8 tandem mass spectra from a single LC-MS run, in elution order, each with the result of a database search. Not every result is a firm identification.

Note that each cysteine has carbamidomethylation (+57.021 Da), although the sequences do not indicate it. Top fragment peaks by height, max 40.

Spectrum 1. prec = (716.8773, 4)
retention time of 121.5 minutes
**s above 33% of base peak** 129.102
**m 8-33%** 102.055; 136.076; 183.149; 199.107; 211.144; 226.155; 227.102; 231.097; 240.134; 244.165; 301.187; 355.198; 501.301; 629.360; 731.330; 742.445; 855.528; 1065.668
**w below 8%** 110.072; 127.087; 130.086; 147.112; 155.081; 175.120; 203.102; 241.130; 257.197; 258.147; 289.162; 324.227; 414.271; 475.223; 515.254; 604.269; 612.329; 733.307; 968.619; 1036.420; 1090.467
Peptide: TRTSS(+79.97)SETEEKKPEKPLILQSLGPK isolated at M+1 30%; alternatively TRTS(+79.97)SSETEEKKPEKPLILQSLGPK isolated at M+1 30%; alternatively TRTSSS(+79.97)ETEEKKPEKPLILQSLGPK isolated at M+1 15%; alternatively TRT(+79.97)SSSETEEKKPEKPLILQSLGPK isolated at M+1 10%
Ions assigned for the first candidate: imm(E) (102.055), y1-H2O (129.102), y1-NH3 (130.086), y1 (147.112), y2-H2O (226.155), int(SLG-H2O) (240.134), b2-NH3 (241.130), y2 (244.165), int(SLG) (258.147), y3 (301.187), int(PLI) (324.227), int(KPE) (355.198), y4 (414.271), y5 (501.301), b5-H3PO4 (515.254), y6-NH3 (612.329), y6 (629.360), b7-H3PO4 (731.330), y7 (742.445), y8 (855.528), y9 (968.619), y10 (1065.668), b10-H3PO4 (1090.467)

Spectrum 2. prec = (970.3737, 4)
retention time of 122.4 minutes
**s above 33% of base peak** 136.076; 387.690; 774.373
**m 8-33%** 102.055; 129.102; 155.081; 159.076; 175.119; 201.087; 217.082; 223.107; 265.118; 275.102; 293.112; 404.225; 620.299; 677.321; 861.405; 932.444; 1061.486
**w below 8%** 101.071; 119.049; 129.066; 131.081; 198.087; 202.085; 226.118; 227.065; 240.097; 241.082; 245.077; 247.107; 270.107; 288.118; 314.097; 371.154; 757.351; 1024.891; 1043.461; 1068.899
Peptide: EYGSQEGKHDYDDSSEEQS(+79.97)AEDSYEASPGSETQR isolated at M+1 20%; alternatively EYGSQEGKHDYDDS(+79.97)SEEQSAEDSYEASPGSETQR isolated at M+1 20%; alternatively EYGSQEGKHDYDDSS(+79.97)EEQSAEDSYEASPGSETQR isolated at M+1 15%; alternatively EYGS(+79.97)QEGKHDYDDSSEEQSAEDSYEASPGSETQR isolated at M+1 15%
Ions assigned for the first candidate: imm(Q) (101.071), a1 (102.055), int(AS-CO) (131.081), imm(Y) (136.076), int(PG) (155.081), int(AS) (159.076), y1 (175.119), int(AE) (201.087), int(SE) (217.082), int(ED-H2O) (227.065), int(ED) (245.077), a2 (265.118), int(EAS-H2O) (270.107), b2-H2O (275.102), int(EAS) (288.118), b2 (293.112), int(PGSE) (371.154), y7++ (387.690), y3 (404.225), y5 (620.299), y6 (677.321), y7-NH3 (757.351), y7 (774.373), y8 (861.405), y9 (932.444), y10 (1061.486)

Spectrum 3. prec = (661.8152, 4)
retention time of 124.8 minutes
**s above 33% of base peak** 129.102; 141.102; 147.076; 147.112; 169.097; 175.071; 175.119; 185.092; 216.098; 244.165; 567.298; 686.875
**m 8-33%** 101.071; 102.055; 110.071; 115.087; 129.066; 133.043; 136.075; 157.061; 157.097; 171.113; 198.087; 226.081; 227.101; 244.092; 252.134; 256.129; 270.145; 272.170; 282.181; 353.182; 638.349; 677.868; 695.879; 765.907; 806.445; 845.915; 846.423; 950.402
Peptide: SSSQPSPAICSAPAT(+79.97)LTPRSPHASR isolated at M+1 35%; alternatively SSSQPSPAICSAPATLT(+79.97)PRSPHASR isolated at M+1 25%; alternatively SSSQPSPAICSAPATLTPRS(+79.97)PHASR isolated at M+1 20%; alternatively SSSQPSPAICS(+79.97)APATLTPRSPHASR isolated at M+1 5%
Ions assigned for the first candidate: imm(Q) (101.071), imm(H) (110.071), imm(C(cam)) (133.043), a2 (147.076), b2-H2O (157.061), b2 (175.071), y1 (175.119), b3-H2O (244.092), int(SPA) (256.129), int(PAI) (282.181), int(PSPA) (353.182), y5 (567.298), y12-H3PO4++ (638.349), y13-H3PO4++ (686.875), y15-H3PO4++ (765.907), y16-H3PO4++ (845.915), y16-H3PO4++ 13C (846.423)

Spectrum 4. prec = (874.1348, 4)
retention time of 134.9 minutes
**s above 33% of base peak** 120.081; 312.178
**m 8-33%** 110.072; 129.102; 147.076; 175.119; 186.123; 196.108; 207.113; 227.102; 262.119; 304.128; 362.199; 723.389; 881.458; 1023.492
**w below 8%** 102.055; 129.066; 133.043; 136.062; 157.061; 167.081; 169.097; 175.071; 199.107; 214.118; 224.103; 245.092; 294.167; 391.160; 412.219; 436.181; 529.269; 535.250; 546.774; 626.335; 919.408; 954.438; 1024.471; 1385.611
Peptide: SSFNVSDVARPEAAGS(+79.97)PPEEGGCTEGTPAKDHR isolated at M+1 75%; alternatively SSFNVS(+79.97)DVARPEAAGSPPEEGGCTEGTPAKDHR isolated at M+1 15%
Ions assigned for the first candidate: imm(E) (102.055), imm(H) (110.072), imm(F) (120.081), int(AG) (129.066), imm(C(cam)) (133.043), a2 (147.076), b2-H2O (157.061), int(PA) (169.097), b2 (175.071), y1 (175.119), int(NV-CO) (186.123), int(TP) (199.107), int(NV) (214.118), int(PE) (227.102), int(FN) (262.119), y2-H2O (294.167), b3-H2O (304.128), y2 (312.178), y6++ (362.199), int(PAKD) (412.219), b4 (436.181), b5 (535.250), y5 (626.335), y6 (723.389), y8 (881.458), y17++ (919.408), y13 (1385.611)

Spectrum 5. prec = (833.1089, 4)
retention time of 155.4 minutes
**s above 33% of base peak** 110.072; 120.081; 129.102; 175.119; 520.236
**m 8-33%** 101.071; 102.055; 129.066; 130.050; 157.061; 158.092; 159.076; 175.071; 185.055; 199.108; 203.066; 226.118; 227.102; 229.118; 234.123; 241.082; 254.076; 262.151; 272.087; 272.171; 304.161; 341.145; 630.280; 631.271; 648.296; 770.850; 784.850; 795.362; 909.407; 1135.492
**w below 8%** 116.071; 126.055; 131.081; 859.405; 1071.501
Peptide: DSSASVDNRELEQHIQTS(+79.97)DPENFQSEER isolated at M+2 55%; alternatively DSSASVDNRELEQHIQT(+79.97)SDPENFQSEER isolated at M+2 20%; alternatively DSSAS(+79.97)VDNRELEQHIQTSDPENFQSEER isolated at M+2 5%; alternatively DSS(+79.97)ASVDNRELEQHIQTSDPENFQSEER isolated at M+2 5%
Ions assigned for the first candidate: imm(Q) (101.071), imm(E) (102.055), imm(H) (110.072), imm(F) (120.081), int(SA-CO) (131.081), y1-NH3 (158.092), int(SA) (159.076), a2 (175.071), y1 (175.119), b2-H2O (185.055), int(PE-CO) (199.108), b2 (203.066), int(PE) (227.102), b3-H2O (272.087), y2 (304.161), int(PEN) (341.145), y4 (520.236), y5-H2O (630.280), y5-NH3 (631.271), y5 (648.296), b14++ (784.850), y6 (795.362), y7 (909.407), y9 (1135.492)

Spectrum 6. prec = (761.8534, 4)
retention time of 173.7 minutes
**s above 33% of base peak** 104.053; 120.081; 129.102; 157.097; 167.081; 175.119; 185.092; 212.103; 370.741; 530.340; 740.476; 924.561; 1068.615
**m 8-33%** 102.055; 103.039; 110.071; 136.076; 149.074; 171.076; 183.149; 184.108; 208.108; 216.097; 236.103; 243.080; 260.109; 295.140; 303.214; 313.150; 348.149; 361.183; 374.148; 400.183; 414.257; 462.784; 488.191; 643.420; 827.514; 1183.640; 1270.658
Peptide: MQNNSSPSIS(+79.97)PNTSFTSDGSPSPLGGIKR isolated at M+1 35%; alternatively MQNNSS(+79.97)PSISPNTSFTSDGSPSPLGGIKR isolated at M+1 30%; alternatively MQNNSSPS(+79.97)ISPNTSFTSDGSPSPLGGIKR isolated at M+1 10%; alternatively MQNNSSPSISPNTS(+79.97)FTSDGSPSPLGGIKR isolated at M+1 5%
Ions assigned for the first candidate: imm(M) (104.053), imm(F) (120.081), int(SP-CO) (157.097), int(SP-H2O) (167.081), y1 (175.119), int(PN-CO) (184.108), int(SP) (185.092), int(PN) (212.103), int(NT) (216.097), b2-NH3 (243.080), b2 (260.109), int(PNT-H2O) (295.140), y2 (303.214), int(PNT) (313.150), y7++ (370.741), b3 (374.148), int(PNTS) (400.183), y8++ (414.257), y9++ (462.784), b4 (488.191), y5 (530.340), y6 (643.420), y7 (740.476), y8 (827.514), y9 (924.561), y11 (1068.615), y12 (1183.640)

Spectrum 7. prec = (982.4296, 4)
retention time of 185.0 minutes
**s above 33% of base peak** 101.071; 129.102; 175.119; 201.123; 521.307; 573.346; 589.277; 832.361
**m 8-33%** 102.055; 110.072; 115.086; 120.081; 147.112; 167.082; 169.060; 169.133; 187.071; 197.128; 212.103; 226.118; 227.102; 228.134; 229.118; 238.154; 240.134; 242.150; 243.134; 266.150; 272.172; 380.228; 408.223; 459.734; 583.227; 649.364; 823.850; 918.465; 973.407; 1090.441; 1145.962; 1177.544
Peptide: AAS(+79.97)PVLQEDIDIEGVQSEGQDNGAEDSGDTEDELRR isolated at M+2 90%
Theoretical neutral mass: 3923.6818 Da | Matched intensity: 65%
Ions assigned: imm(Q) (101.071), imm(E) (102.055), a2 (115.086), int(EG-H2O) (169.060), int(PV-CO) (169.133), y1 (175.119), int(EG) (187.071), int(PV) (197.128), int(DI-CO) (201.123), b3-H3PO4 (212.103), int(VQ) (228.134), int(DI) (229.118), int(LQ) (242.150), int(IE) (243.134), b5-H3PO4 (408.223), y7++ (459.734), b6-H3PO4 (521.307), y4 (573.346), y10++ (589.277), b7-H3PO4 (649.364), y15-NH3++ (823.850), y15++ (832.361), y7 (918.465), b9-H2O (973.407), y21-NH3++ (1145.962), y10 (1177.544)

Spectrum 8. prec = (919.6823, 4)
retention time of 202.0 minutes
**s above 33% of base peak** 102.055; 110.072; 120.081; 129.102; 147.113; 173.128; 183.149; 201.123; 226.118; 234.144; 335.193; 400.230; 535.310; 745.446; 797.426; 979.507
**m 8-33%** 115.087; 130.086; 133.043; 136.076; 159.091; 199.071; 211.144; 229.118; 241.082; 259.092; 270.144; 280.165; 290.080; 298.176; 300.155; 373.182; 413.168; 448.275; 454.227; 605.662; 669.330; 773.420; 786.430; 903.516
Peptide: SREPQAKPQLDLS(+79.97)IDSLDLS(+79.97)CEEGTPLSITSK isolated at M+1 40%; alternatively SREPQAKPQLDLS(+79.97)IDS(+79.97)LDLSCEEGTPLSITSK isolated at M+1 40%; alternatively SREPQAKPQLDLSIDS(+79.97)LDLS(+79.97)CEEGTPLSITSK isolated at M+1 10%
Ions assigned for the first candidate: imm(E) (102.055), y1-H2O (129.102), y1-NH3 (130.086), imm(C(cam)) (133.043), y1 (147.113), y2 (234.144), int(PLS-H2O) (280.165), int(PLS) (298.176), y3 (335.193), b3 (373.182), y4 (448.275), int(PQLD) (454.227), y5 (535.310), b6 (669.330), y7 (745.446), b14-H3PO4++ (773.420), b7 (797.426), y9 (903.516)

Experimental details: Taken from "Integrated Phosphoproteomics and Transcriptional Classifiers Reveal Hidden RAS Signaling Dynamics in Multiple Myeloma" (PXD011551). The specimen is from Homo sapiens. Sample details: health: multiple myeloma; strain: MM.1S; extract: phosphopeptide enrichment (Fe3+-IMAC). The sample was digested using trypsin. The peptide ions were fragmented by HCD; the mass spectrometer was Q Exactive Plus.